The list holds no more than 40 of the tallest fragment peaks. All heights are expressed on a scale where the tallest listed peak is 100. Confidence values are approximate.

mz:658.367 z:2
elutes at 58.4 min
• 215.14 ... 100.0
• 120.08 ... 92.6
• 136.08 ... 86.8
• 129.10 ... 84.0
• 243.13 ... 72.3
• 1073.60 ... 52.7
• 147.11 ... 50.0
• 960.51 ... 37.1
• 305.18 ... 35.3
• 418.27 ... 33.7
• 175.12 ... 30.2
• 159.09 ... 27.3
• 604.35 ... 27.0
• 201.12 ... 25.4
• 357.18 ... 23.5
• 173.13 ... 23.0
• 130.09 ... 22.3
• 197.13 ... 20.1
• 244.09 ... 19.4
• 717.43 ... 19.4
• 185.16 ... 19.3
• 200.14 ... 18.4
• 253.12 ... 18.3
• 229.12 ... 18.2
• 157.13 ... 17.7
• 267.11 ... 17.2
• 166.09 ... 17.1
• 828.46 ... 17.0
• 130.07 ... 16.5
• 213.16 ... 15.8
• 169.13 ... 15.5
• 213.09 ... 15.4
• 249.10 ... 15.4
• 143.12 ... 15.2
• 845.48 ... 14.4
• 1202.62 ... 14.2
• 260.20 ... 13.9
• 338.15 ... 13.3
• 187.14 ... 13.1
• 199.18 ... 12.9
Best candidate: LELDQLWIGTK (0.99)
PTMs: none
Elemental formula: C61H98N14O18
Monoisotopic mass: 1314.7184 Da
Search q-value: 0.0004
Neutral mass: 1314.719 Da
Order taken from the database: L1-E2, G9-T10
Peak labels: y1 (147.11), y3 (305.18), y4 (418.27), y5 (604.35), y6 (717.43), y7 (845.48), y8 (960.51), y9 (1073.60), b2 (243.13), y1-H2O (129.10), y1-NH3 (130.09), y7-NH3 (828.46), a2 (215.14), int LD-CO (201.12), int LD (229.12), int DQ (244.09), int LDQ (357.18), immonium W (159.09)

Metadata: Recorded for this sample: organism: Pseudodiploria strigosa; material: coral nubbin (tissue with skeleton). Peptides were generated by digestion with trypsin. Source instrument: Orbitrap Fusion Lumos.